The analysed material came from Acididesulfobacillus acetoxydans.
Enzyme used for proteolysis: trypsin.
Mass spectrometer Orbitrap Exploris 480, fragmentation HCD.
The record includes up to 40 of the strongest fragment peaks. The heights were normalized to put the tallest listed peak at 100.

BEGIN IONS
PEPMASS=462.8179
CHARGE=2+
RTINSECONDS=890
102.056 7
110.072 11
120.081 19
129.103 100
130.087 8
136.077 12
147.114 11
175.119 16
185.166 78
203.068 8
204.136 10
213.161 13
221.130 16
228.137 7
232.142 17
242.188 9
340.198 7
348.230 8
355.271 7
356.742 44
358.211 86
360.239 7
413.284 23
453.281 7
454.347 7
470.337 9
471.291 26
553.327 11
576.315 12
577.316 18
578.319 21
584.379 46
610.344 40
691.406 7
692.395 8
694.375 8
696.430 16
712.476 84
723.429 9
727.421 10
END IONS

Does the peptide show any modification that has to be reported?
Nope.

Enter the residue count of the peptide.
Residues: 9.

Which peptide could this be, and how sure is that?
VIKLLPGGK (confidence 0.99)

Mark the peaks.
| m/z | ion |
|---|---|
| 147.11 | y1 |
| 204.14 | y2 |
| 358.21 | y4 |
| 471.29 | y5 |
| 584.38 | y6 |
| 712.48 | y7 |
| 356.74 | y7^2+ |
| 413.28 | y8^2+ |
| 213.16 | b2 |
| 129.10 | y1-18 |
| 130.09 | y1-17 |
| 340.20 | y4-18 |
| 348.23 | y7-17^2+ |
| 185.17 | a2 |
| 242.19 | internal IK |
| 355.27 | internal IKL |

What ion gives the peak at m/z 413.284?
The ion y8^2+ gives the peak at m/z 413.284; it corresponds to the last 8 residues (IKLLPGGK), charge 2+.

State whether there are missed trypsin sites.
Uncut after K3; total 1.

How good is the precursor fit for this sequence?
The mass error is +4.8 ppm, as the calculated m/z is 462.8157.